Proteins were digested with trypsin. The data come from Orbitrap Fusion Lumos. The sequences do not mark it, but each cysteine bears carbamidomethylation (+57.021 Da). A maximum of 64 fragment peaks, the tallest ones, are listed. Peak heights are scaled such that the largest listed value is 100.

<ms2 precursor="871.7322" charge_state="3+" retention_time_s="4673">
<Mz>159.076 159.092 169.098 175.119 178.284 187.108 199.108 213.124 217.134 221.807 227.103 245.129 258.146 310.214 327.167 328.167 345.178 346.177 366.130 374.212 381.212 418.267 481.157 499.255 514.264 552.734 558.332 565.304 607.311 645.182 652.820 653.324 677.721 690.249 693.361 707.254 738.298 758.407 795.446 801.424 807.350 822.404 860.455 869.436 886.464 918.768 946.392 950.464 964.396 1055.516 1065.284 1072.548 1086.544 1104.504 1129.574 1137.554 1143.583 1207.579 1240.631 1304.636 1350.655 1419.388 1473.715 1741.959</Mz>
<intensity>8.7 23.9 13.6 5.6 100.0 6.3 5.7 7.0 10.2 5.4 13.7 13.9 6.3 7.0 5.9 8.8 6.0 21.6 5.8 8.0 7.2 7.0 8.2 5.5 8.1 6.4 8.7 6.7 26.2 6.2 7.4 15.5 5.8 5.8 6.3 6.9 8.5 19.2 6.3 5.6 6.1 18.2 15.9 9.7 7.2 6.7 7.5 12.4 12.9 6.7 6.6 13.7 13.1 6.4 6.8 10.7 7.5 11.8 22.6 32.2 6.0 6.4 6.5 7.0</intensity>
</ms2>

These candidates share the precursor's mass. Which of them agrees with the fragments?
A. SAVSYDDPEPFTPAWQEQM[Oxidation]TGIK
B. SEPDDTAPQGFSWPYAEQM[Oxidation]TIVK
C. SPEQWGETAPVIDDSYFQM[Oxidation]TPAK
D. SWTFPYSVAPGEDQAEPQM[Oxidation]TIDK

A

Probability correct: 0.99
Marked peaks:
1304.636,y11
159.092,immonium W
1240.631,y11-CH4SO
346.177,internal PFT
758.407,y7-CH4SO
822.404,y7
1072.548,y9-CH4SO
964.396,b9
950.464,y8
1207.579,y10
328.167,internal PFT-H2O
159.076,b2
738.298,b7
481.157,internal SYDD
514.264,internal PFTPA
1143.583,y10-CH4SO
652.820,y11++
886.464,y8-CH4SO
418.267,y4
565.304,y5
693.361,y6
258.146,b3
345.178,b4
327.167,b4-H2O
366.130,internal SYD